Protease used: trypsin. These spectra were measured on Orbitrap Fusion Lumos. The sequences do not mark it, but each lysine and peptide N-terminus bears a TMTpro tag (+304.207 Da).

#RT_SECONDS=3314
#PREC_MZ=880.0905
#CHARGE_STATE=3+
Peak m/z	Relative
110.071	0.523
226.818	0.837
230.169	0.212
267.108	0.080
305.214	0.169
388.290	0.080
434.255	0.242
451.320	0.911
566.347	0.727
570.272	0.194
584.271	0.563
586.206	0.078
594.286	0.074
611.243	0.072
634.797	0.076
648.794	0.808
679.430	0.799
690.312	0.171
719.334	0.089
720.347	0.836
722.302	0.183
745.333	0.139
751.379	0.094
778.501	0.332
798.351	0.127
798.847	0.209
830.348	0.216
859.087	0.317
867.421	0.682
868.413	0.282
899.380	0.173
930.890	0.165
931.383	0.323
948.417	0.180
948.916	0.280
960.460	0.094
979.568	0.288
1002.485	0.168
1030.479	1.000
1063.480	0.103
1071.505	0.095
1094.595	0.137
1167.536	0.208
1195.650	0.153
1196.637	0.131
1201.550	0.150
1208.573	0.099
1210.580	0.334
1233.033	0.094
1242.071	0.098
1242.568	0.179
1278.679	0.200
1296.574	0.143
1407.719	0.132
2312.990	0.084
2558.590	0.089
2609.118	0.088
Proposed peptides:
- EGNDFYHEM(+15.99)TDSNVIDK - confident
Monoisotopic mass: 2637.2514 Da; Error: -0.7 ppm; Bonds covered: 13 of 16; Precursor neutral mass: 2637.250 Da; Order not fixed by the main ion series: G2-D4, S12-N13
Matched peaks: [(110.07, "imm(H)"), (267.11, "int. HE"), (305.21, "cleaved tag"), (434.26, "b1"), (451.32, "y1"), (566.35, "y2"), (584.27, "b7++"), (648.79, "b8++"), (679.43, "y3"), (720.35, "b4"), (722.30, "b9++"), (778.50, "y4"), (830.35, "b11++"), (867.42, "b5"), (930.89, "b13++"), (979.57, "y6"), (1002.49, "a6"), (1030.48, "b6"), (1094.60, "y7"), (1167.54, "b7"), (1195.65, "y8"), (1278.68, "y9-CH4SO"), (1296.57, "b8"), (1407.72, "y10-CH4SO")]